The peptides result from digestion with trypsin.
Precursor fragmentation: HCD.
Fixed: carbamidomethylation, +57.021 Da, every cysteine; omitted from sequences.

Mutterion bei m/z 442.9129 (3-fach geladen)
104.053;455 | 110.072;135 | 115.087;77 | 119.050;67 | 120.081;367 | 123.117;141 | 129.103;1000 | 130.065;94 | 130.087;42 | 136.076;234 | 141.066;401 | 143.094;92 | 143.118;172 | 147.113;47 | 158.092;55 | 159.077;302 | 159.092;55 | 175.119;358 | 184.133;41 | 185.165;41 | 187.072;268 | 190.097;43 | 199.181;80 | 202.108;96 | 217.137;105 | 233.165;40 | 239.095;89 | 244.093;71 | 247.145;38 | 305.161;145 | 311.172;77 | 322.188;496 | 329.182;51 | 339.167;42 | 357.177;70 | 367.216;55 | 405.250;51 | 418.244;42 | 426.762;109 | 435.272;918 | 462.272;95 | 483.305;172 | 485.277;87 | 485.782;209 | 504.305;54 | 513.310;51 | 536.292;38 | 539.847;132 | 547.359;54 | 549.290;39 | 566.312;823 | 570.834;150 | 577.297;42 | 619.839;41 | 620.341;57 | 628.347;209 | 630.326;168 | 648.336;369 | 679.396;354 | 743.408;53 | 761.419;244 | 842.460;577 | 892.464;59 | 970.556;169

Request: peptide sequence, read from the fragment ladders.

Charge 3+ and m/z 442.9129 put the neutral mass of the precursor at 1325.717 Da.

Reading from the C-terminal end, the y series starts at water plus a proton (19.018):
y1 175.119: +156.101 = R
y2 322.188: +147.069 = F
y3 435.272: +113.084 = L/I
y4 566.312: +131.040 = M
y5 679.396: +113.084 = L/I
y6 842.460: +163.064 = Y
y7 970.556: +128.096 = K
Subtracting the last y ion from MH+: 356.17 = a stretch that the mass alone does not identify

For the b series, read from the N-terminus and start from a proton (1.007):
b(n) 187.072: +186.065 = a mass that would fit W, or A + D, or E + G
b(n) 244.093: +57.021 = G
b(n) 357.177: +113.084 = L/I
b(n) 485.277: +128.100 = K
b(n) 648.336: +163.059 = Y
b(n) 761.419: +113.083 = L/I
b(n) 892.464: +131.045 = M
End of the b ladder to MH+ - H2O: 416.25 = a stretch that the mass alone does not identify

These singly charged ions give only part of the sequence: (186.065 Da)GLKYLMLFR. I and L are not distinguished.

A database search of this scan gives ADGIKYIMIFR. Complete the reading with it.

186.065 = AD (calculated 186.064)
Calculated mass 1325.717 Da; observed 1325.717 Da.

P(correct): 99%
Explained peaks:
435.272: y3
566.312: y4
842.460: y6
322.188: y2
104.053: imm(M)
648.336: b6
120.081: imm(F)
175.119: y1
679.396: y5
159.077: a2
187.072: b2
761.419: b7
136.076: imm(Y)
485.782: y7^2
628.347: y10^2
970.556: y7
630.326: b6-H2O
570.834: y9^2
305.161: y2-NH3
462.272: GIKY internal
485.277: b5
244.093: b3
357.177: b4
892.464: b8
620.341: a6
158.092: y1-NH3
743.408: b7-H2O
329.182: a4
405.250: IKY internal
339.167: b4-H2O
418.244: y3-NH3
619.839: y10-NH3^2
549.290: y4-NH3
536.292: KYIM internal